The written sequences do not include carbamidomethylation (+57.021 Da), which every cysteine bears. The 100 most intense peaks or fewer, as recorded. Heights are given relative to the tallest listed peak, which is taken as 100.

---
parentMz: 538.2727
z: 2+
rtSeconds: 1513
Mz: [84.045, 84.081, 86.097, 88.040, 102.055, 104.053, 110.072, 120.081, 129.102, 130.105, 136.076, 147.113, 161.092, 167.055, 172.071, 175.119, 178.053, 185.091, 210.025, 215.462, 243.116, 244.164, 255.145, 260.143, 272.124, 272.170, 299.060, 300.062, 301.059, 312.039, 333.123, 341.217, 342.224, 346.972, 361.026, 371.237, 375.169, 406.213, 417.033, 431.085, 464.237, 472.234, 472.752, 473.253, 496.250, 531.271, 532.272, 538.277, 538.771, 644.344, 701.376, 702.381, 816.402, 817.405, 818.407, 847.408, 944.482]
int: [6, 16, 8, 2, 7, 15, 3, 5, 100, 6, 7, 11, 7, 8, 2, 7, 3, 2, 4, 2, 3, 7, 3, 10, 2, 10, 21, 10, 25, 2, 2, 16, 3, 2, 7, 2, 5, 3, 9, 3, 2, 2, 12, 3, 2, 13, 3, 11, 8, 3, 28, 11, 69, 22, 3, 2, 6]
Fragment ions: imm K-NH3 = 84.081, imm L/I = 86.097, imm D = 88.040, imm M = 104.053, y1 = 175.119, b2-NH3 = 243.116, y2-NH3 = 255.145, b2 = 260.143, y2 = 272.170, y3 = 371.237, b3 = 375.169, y8-NH3++ = 464.237, y8++ = 472.752, y8++ isotope = 473.253, y4 = 531.271, y4 isotope = 532.272, y6 = 701.376, y6 isotope = 702.381, y7 = 816.402, y7 isotope = 817.405, y7 2nd isotope = 818.407
Best match: MKDGLCVPR
Confidence: very high
Alternatives: none close
Chemical formula: C44H78N14O13S2 | Calculated mass: 1074.5314 Da | Error: -0.5 ppm | Share of listed intensity explained: 44% | Bonds covered: 7 of 8 | From protein: Apolipoprotein M (APOM, O95445) | Location: 90-98 | Species: Homo sapiens | Neutral mass: 1074.531 Da | Order taken from the database: G4-L5

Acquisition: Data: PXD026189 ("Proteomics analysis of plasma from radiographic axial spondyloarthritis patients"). The sample originates from Homo sapiens. Protease used: trypsin. Instrument used: Q Exactive HF.